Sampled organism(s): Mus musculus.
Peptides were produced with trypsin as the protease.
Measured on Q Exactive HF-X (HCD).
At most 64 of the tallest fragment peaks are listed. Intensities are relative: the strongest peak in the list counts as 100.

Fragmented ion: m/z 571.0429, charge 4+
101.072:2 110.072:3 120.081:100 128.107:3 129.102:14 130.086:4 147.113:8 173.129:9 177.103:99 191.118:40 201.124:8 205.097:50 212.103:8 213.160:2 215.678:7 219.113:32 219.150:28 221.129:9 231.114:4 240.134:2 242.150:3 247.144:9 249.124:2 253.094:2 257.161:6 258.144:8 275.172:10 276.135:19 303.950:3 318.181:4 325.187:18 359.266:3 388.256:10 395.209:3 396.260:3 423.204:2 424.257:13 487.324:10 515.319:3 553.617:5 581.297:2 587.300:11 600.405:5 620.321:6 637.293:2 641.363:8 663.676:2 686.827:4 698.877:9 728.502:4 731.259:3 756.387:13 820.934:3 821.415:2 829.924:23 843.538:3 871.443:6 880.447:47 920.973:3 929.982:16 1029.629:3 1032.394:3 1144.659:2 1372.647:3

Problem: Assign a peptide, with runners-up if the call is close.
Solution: GFAFVTFDDHDSVDKIVIQK
Chance of being right: 0.99

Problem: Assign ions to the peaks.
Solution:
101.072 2 immonium Q
110.072 3 immonium H
120.081 100 immonium F
128.107 3 none
129.102 14 y1-H2O
130.086 4 y1-NH3
147.113 8 y1
173.129 9 int VT-CO
177.103 99 a2
191.118 40 int FA-CO
201.124 8 int VT
205.097 50 b2
212.103 8 none
213.160 2 int IV
215.678 7 none
219.113 32 int FA
219.150 28 int FV-CO
221.129 9 int TF-CO
231.114 4 int TF-H2O
240.134 2 none
242.150 3 int IQ
247.144 9 int FV
249.124 2 int TF
253.094 2 int DH
257.161 6 y2-H2O
258.144 8 y2-NH3
275.172 10 y2
276.135 19 b3
303.950 3 none
318.181 4 int AFV
325.187 18 none
359.266 3 none
388.256 10 y3
395.209 3 a4
396.260 3 none
423.204 2 b4
424.257 13 none
487.324 10 y4
515.319 3 y9++
553.617 5 y14+++
581.297 2 none
587.300 11 y15+++
600.405 5 y5
620.321 6 y16+++
637.293 2 none
641.363 8 y11++
663.676 2 none
686.827 4 none
698.877 9 y12++
728.502 4 y6
731.259 3 none
756.387 13 y13++
820.934 3 none
821.415 2 y14-NH3++
829.924 23 y14++
843.538 3 y7
871.443 6 y15-H2O++
880.447 47 y15++
920.973 3 y16-H2O++
929.982 16 y16++
1029.629 3 y9
1032.394 3 none
1144.659 2 y10
1372.647 3 none

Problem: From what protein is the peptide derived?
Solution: Heterogeneous nuclear ribonucleoprotein A1 (Hnrnpa1, P49312), residues 147 to 166 (shared; other genes: 1).

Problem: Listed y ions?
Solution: y1, y2, y3, y4, y5, y6, y7, y9, y10, y11, y12, y13, y14, y15 and y16.

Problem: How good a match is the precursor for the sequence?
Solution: The m/z should be 571.0429 in theory, so the error is -0.1 ppm.